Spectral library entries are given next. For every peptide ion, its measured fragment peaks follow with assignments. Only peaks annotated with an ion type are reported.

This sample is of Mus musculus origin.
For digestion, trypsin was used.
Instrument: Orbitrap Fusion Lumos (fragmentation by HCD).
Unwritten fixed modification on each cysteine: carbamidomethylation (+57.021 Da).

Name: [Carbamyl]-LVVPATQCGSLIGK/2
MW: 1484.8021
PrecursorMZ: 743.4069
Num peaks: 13
129.102 120 a1
147.112 122 y1
157.097 313 b1
204.134 139 y2
228.171 73 a2
256.165 789 b2
355.235 119 b3
398.206 50 internal-PATQ
566.294 382 y11²⁺
574.358 40 y6
963.485 91 y9
1034.528 49 y10
1131.582 999 y11
P(correct): 85%

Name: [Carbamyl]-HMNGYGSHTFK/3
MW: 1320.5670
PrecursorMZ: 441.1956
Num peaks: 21
120.081 247 imm F
129.102 352 y1-H2O
130.086 251 y1-NH3
136.076 286 imm Y
147.113 999 y1
153.077 73 a1
181.072 80 b1
239.113 32 internal-HT
266.649 24 y4²⁺
276.172 65 y2-H2O
294.181 699 y2
312.111 21 b2
395.229 43 y3
409.130 39 b3-NH3
435.520 29 precursor-NH3³⁺
466.148 107 b4-NH3
483.177 41 b4
514.281 26 y4-H2O
658.330 36 y6-H2O
676.344 137 y6
839.397 20 y7
P(correct): 90%